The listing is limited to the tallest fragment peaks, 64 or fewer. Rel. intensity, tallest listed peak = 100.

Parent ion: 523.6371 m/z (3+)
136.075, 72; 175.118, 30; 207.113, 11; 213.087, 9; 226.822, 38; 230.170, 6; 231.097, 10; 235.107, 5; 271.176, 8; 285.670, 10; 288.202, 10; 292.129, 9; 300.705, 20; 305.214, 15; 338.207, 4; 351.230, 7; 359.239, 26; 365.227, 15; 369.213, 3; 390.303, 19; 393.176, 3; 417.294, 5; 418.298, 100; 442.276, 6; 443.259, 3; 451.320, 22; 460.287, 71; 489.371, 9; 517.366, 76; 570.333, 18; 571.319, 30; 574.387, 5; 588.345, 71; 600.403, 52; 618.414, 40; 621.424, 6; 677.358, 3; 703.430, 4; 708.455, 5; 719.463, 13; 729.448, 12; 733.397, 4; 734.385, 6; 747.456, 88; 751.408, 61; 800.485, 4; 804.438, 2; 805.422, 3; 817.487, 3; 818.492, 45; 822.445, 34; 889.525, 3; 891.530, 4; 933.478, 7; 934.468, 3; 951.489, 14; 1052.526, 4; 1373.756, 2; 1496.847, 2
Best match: (tmtpro)-LVTEAYQTAIR (95%)
Mods: a TMTpro tag on the N-terminus
Calculated monoisotopic mass: 1567.8894 Da
Explained intensity: 87%
Bonds covered: 10 of 10
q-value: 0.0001
Source protein: J domain-containing protein (Bd1136, Q6MNU7)
Residues: 107-117
Taxon: Bdellovibrio bacteriovorus
Observed mass: 1567.889 Da
Fragment annotation: 175.118 y1, 288.202 y2, 359.239 y3, 460.287 y4, 588.345 y5, 751.408 y6, 822.445 y7, 951.489 y8, 1052.526 y9, 418.298 b1, 517.366 b2, 618.414 b3, 747.456 b4, 818.492 b5, 271.176 y2-17, 442.276 y4-18, 443.259 y4-17, 570.333 y5-18, 571.319 y5-17, 285.670 y5-18(2+), 733.397 y6-18, 734.385 y6-17, 804.438 y7-18, 805.422 y7-17, 933.478 y8-18, 934.468 y8-17, 600.403 b3-18, 729.448 b4-18, 800.485 b5-18, 390.303 a1, 489.371 a2, 719.463 a4, 207.113 internal-AY-28, 213.087 internal-TE-18, 231.097 internal-TE, 235.107 internal-AY, 292.129 internal-YQ, 393.176 internal-YQT, 136.075 imm(Y), 305.214 whole tag

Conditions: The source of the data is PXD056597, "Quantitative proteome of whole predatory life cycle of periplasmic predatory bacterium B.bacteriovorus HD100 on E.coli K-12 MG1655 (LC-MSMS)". Origin (species): Bdellovibrio bacteriovorus HD100. The sample: strain: HD100 and K-12 MG1655; material: cell pellet; genotype: wild type; medium: Ca/HEPES buffer. Peptides were generated by digestion with trypsin. The mass spectrometer used for acquisition was Orbitrap Fusion Lumos.